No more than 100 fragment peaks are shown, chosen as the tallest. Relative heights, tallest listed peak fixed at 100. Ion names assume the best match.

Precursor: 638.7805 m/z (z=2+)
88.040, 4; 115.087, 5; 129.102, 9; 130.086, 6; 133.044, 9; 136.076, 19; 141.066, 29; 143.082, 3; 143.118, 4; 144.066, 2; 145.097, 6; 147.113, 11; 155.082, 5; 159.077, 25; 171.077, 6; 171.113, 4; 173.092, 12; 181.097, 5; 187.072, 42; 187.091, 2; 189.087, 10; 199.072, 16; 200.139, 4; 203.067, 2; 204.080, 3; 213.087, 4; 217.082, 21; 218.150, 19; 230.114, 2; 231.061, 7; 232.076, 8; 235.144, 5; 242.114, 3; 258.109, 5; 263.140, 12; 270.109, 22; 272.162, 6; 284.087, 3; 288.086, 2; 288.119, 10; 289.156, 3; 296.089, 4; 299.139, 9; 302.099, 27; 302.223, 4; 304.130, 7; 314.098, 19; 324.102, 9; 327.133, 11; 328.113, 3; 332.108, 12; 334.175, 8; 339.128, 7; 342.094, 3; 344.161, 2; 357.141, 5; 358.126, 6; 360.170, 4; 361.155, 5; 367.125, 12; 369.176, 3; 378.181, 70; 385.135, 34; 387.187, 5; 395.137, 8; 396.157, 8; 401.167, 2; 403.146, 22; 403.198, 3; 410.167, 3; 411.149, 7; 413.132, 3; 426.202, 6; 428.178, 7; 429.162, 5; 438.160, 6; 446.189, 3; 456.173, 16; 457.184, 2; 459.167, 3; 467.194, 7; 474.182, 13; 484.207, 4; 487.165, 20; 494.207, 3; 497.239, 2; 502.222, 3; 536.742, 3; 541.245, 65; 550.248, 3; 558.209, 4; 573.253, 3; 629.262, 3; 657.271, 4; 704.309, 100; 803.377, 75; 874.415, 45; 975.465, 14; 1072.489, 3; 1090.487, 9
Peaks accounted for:
88.040	Imm-D
129.102	y1-18
130.086	y1-17
133.044	Imm-C(cam)
136.076	Imm-Y
143.118	AV-28 internal
145.097	TA-28 internal
147.113	y1
155.082	TA-18 internal
159.077	a2
171.113	AV internal
173.092	TA internal
187.072	b2
189.087	DT-28 internal
199.072	DT-18 internal
200.139	y2-18
203.067	DD-28 internal
204.080	C(+57.02)A-28 internal
217.082	DT internal
218.150	y2
231.061	DD internal
232.076	C(+57.02)A internal
235.144	VY-28 internal
263.140	VY internal
270.109	DTA-18 internal
272.162	TAV internal
284.087	b3-18
288.119	DTA internal
299.139	YY-28 internal
302.099	b3
314.098	DDT-18 internal
324.102	YC(+57.02) internal
327.133	YY internal
332.108	DDT internal
334.175	AVY internal
360.170	y3-18
361.155	y3-17
378.181	y3
385.135	b4-18
387.187	DTAV internal
395.137	YC(+57.02)A internal
403.146	b4
426.202	VYY internal
446.189	a5
456.173	b5-18
474.182	b5
487.165	YYC(+57.02) internal
497.239	AVYY internal
536.742	y9-18^2
541.245	y4
573.253	b6
704.309	y5
803.377	y6
874.415	y7
975.465	y8
1090.487	y9
ID: ADDTAVYYC(+57.02)AK [near certain, 99%]
Molecular formula: C55H81N13O20S
Bond coverage: 9 of 10
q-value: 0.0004
Order not fixed by the main ion series: A1-D2

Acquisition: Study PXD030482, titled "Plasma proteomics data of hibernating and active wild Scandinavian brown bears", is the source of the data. Species: Ursus arctos arctos. Plasma proteomics of wild subadult Scandinavian brown bears sampled during hibernation (winter) and in the active state (summer). Paired winter and summer samples from the same bears allow identification of proteins linked to hibernation physiology. Sample details: material: blood plasma (EDTA); extract: 50K MWCO filter permeate. enzyme=trypsin. MS/MS on Q Exactive HF, fragmentation by HCD.